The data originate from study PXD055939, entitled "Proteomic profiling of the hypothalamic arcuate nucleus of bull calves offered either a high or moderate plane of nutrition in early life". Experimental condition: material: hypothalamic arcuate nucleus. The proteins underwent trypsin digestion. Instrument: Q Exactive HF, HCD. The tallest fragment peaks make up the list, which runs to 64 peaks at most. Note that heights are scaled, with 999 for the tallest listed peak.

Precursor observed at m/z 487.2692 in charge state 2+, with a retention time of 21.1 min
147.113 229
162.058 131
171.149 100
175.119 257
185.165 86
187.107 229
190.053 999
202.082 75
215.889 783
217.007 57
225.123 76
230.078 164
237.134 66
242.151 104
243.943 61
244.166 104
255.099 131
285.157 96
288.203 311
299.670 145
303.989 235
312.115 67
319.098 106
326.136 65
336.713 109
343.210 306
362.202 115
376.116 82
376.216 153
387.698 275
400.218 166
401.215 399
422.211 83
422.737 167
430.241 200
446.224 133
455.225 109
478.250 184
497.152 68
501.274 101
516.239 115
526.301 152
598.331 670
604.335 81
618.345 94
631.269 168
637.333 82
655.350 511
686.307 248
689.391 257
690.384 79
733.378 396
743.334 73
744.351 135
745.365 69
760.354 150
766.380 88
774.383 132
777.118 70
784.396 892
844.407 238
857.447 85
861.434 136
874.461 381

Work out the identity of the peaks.
- 147.113: y1
- 376.216: y3
- 618.345: y5
- 689.391: y6
- 874.461: y8
- 285.157: b3
- 598.331: b6
- 400.218: y7-H2O 2+
- 857.447: y8-NH3

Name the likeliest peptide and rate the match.
VGQAELTQK (0.98)

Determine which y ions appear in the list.
y1, y3, y5, y6 and y8.

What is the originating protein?
Cingulin (CGN, F1MYN2), residues 368 to 376.

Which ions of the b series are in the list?
b3 and b6.

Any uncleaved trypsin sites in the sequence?
Zero missed sites.